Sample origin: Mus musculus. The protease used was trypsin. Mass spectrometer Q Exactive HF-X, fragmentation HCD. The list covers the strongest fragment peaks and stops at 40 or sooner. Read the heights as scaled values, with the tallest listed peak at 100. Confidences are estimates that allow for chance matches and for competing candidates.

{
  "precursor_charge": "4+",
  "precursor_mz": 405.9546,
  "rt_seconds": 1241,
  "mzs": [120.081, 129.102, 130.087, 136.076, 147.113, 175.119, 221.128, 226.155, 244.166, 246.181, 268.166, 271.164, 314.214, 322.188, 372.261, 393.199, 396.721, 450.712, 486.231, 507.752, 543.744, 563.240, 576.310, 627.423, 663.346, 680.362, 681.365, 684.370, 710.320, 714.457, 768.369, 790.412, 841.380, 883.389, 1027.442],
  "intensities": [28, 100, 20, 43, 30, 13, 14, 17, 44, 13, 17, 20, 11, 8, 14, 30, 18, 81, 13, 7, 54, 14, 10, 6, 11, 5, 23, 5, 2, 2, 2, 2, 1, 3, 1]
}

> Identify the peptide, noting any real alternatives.
- RLRDEDDADYKPK (prob. 0.99)

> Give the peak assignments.
y1 at 147.113 | y2 at 244.166 | y3 at 372.261 | y4(2+) at 268.166 | b4(2+) at 271.164 | b6(2+) at 393.199 | b7(2+) at 450.712 | b8(2+) at 486.231 | b9(2+) at 543.744 | y1-18 at 129.102 | y1-17 at 130.087 | y2-18 at 226.155 | b6-17 at 768.369 | b7-17 at 883.389 | imm. Y at 136.076